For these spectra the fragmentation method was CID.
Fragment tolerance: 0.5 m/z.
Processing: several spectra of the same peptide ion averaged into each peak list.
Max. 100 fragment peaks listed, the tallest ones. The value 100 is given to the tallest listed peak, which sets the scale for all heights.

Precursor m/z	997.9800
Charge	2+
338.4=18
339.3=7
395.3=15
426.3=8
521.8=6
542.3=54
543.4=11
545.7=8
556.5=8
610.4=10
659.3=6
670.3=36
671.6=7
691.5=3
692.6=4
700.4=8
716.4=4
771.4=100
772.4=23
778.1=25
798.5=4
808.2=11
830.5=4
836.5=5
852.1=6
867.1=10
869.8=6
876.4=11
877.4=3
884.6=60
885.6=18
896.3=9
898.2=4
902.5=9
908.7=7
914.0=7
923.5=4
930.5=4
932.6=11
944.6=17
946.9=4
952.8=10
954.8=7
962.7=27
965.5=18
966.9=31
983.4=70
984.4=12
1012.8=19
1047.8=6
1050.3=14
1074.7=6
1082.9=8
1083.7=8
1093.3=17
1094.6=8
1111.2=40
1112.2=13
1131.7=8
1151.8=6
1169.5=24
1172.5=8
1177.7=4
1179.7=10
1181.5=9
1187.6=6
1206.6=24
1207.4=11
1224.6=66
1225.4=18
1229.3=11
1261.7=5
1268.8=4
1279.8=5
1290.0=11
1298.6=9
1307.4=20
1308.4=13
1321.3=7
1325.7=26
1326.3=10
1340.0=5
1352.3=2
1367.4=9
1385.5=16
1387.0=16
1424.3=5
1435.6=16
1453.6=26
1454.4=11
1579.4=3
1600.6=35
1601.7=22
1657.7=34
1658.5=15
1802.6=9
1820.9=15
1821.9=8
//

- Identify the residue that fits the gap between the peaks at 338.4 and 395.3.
  The gap comes to 56.9. The residue that fits is glycine (G), residue mass 57.0.

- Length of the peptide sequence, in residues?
  Length: 17 residues.

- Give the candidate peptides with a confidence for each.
  DYM[+15.9949]LASESVVLTQFGYR
Probability correct: 99%

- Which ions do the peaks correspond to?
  [(771.4, "y6"), (983.4, "y8"), (1224.6, "b11"), (884.6, "y7"), (542.3, "y4"), (1111.2, "b10"), (670.3, "y5"), (1600.6, "b14"), (1657.7, "b15"), (1325.7, "b12"), (1453.6, "b13"), (1206.6, "b11-H2O"), (1169.5, "y10"), (772.4, "y6 iso1"), (1601.7, "b14 iso1"), (965.5, "y8-H2O"), (338.4, "y2"), (1225.4, "b11 iso1"), (885.6, "y7 iso1"), (1385.5, "y12"), (1435.6, "b13-H2O"), (395.3, "y3"), (1820.9, "b16"), (1658.5, "b15 iso1"), (1112.2, "b10 iso1"), (984.4, "y8 iso1"), (1207.4, "b11-H2O iso1"), (808.2, "b7-H2O"), (1454.4, "b13 iso1"), (543.4, "y4 iso1"), (610.4, "b5"), (1298.6, "y11"), (426.3, "b3"), (1821.9, "b16 iso1"), (1151.8, "y10-H2O"), (798.5, "a7")]

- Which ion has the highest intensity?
  The peak at m/z 771.4 belongs to y6, i.e. the last 6 residues (TQFGYR), charge 1+.